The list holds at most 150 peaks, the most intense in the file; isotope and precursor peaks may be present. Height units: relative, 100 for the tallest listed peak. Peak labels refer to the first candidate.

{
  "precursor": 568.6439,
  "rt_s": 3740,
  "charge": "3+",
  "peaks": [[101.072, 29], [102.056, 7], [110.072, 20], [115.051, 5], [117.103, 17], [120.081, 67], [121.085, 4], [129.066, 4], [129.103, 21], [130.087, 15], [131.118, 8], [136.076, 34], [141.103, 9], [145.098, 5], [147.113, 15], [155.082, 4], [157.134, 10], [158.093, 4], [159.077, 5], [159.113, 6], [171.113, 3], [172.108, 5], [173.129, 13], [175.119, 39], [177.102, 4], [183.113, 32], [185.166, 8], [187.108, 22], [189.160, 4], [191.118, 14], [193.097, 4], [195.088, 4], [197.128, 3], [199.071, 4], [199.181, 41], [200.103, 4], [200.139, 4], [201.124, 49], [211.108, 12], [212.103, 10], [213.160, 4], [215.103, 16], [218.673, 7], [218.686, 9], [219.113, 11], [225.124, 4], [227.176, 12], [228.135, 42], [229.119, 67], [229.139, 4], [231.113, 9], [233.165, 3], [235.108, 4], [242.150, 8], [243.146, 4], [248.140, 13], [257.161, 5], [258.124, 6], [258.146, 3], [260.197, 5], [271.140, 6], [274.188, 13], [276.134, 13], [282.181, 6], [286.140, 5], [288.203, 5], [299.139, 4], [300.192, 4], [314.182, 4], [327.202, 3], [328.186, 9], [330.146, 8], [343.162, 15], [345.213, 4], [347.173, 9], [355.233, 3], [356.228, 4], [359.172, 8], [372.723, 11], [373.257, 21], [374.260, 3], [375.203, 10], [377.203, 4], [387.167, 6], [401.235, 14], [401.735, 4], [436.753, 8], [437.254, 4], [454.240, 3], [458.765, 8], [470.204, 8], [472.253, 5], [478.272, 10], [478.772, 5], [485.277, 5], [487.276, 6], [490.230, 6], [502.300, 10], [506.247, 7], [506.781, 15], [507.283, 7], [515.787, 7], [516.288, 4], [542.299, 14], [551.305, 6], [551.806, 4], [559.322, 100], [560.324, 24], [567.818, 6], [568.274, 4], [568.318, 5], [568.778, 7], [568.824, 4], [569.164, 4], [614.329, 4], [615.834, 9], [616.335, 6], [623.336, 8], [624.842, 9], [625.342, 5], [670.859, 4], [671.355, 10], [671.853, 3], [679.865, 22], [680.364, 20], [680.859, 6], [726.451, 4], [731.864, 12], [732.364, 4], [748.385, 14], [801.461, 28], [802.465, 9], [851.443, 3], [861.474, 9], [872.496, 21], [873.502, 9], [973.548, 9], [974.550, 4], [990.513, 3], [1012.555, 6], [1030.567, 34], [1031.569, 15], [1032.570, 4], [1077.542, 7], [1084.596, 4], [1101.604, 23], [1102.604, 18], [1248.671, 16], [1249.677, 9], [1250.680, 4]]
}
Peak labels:
175.12,y1 +R
274.19,y2 +V
373.26,y3 +V
502.30,y4 +E
559.32,y5 +G
801.46,y6 +K[+114.0429]
401.24,y6++
872.50,y7 +A
436.75,y7++
973.55,y8 +T
487.28,y8++
1030.57,y9 +G
515.79,y9++
1101.60,y10 +A
551.31,y10++
1248.67,y11 +F
624.84,y11++
229.12,b2 +LD
328.19,b3 +V
158.09,y1-NH3
257.16,y2-NH3
356.23,y3-NH3
485.28,y4-NH3
542.30,y5-NH3
478.27,y8-H2O++
1012.56,y9-H2O
506.78,y9-H2O++
615.83,y11-H2O++
679.87,y12-H2O++
211.11,b2-H2O
201.12,a2
300.19,a3
129.07,int AG
159.08,int GT
187.11,int DV-CO
191.12,int FA-CO
200.14,int VQ-CO
215.10,int DV
219.11,int FA
228.14,int VQ
248.14,int QF-CO
276.13,int QF
286.14,int GEV
314.18,int AK[+114.0429]
343.16,int DVQ
347.17,int QFA
375.20,int VQF
472.25,int GTAK[+114.0429]
490.23,int DVQF
101.07,Imm-Q
102.06,Imm-E
120.08,Imm-F
121.09,Imm-F isotope
229.14,int VQ isotope
374.26,y3 isotope
401.74,y6++ isotope
437.25,y7++ isotope
478.77,y8-H2O++ isotope
507.28,y9-H2O++ isotope
516.29,y9++ isotope
551.81,y10++ isotope
560.32,y5 isotope
616.34,y11-H2O++ isotope
625.34,y11++ isotope
680.36,y12-H2O++ isotope
680.86,y12-H2O++ 2nd isotope
802.47,y6 isotope
873.50,y7 isotope
974.55,y8 isotope
1031.57,y9 isotope
1032.57,y9 2nd isotope
1102.60,y10 isotope
1249.68,y11 isotope
1250.68,y11 2nd isotope
Putative peptide: LDVQFAGTAK[+114.0429]GEVVR [99%]
Formula: C74H122N22O24
Mass error: +5.6 ppm
Explained intensity: 64%
Protein: Filamin-C (FLNC, Q14315)
Location: 902-916
Organism: Homo sapiens
Order taken from the database: L1-D2

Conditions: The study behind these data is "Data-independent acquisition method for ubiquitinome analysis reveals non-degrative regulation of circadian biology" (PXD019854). The sample was taken from Homo sapiens. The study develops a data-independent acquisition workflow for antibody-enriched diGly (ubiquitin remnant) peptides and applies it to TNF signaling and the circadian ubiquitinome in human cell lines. Recorded for this sample: strain: U2OS; material: cells; treatment: MG132 (proteasome inhibitor); dose: 10 µM; time: 4 h; medium: DMEM with 10% fetal bovine serum; extract: diGly (K-ε-GG) antibody enrichment; fraction: pool P1. For digestion, trypsin was used. Tandem mass spectra were obtained on Q Exactive by means of HCD fragmentation.